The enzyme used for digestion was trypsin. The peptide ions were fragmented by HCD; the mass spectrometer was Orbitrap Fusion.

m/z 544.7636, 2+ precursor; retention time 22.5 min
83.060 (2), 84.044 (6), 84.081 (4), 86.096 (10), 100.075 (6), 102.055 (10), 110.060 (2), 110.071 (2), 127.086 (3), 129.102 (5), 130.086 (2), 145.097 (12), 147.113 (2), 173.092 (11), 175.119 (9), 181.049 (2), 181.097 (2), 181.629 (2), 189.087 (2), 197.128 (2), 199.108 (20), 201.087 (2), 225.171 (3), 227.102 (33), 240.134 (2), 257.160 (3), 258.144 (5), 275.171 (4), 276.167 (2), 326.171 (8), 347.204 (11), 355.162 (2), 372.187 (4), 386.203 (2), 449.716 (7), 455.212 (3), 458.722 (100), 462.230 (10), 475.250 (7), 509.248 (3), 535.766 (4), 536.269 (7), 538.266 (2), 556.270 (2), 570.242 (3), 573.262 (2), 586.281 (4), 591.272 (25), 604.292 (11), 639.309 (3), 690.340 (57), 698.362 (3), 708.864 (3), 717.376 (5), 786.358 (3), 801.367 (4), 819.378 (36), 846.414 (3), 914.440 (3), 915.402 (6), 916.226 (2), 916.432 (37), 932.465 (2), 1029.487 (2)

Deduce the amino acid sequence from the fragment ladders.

The precursor ion (m/z 544.7636, charge 2+) has a neutral mass of 1087.513 Da.

y ladder as read from the C-terminus, with water plus a proton (19.018) as the base:
y1 175.119: +156.101 = R
y2 276.167: +101.048 = T
y3 347.204: +71.037 = A
y4 462.230: +115.026 = D
y5 591.272: +129.042 = E
y6 690.340: +99.068 = V
y7 819.378: +129.038 = E
y8 916.432: +97.054 = P
Whole peptide (MH+) minus the last y ion: 172.09 = a gap consistent with A + T

Reading, N- to C-terminus: [172.09 Da]PEVEDATR (unresolved stretches are given as masses).

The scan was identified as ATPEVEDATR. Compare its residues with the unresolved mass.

172.09 Da is AT, whose residues add up to 172.085.
Its calculated mass is 1087.515 Da, and the precursor gives 1087.513.

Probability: 0.99
Fragment matches: imm(E-H2O) at 84.04; imm(E) at 102.06; a2 at 145.10; b2 at 173.09; y1 at 175.12; int. TP-H2O at 181.10; int. TP at 199.11; int. PE at 227.10; y2 at 276.17; int. PEV at 326.17; y3 at 347.20; y8-H2O²⁺ at 449.72; int. PEVE at 455.21; y8²⁺ at 458.72; y4 at 462.23; y9²⁺ at 509.25; int. PEVED at 570.24; y5-H2O at 573.26; y5 at 591.27; y6 at 690.34; y7-H2O at 801.37; y7 at 819.38; y8 at 916.43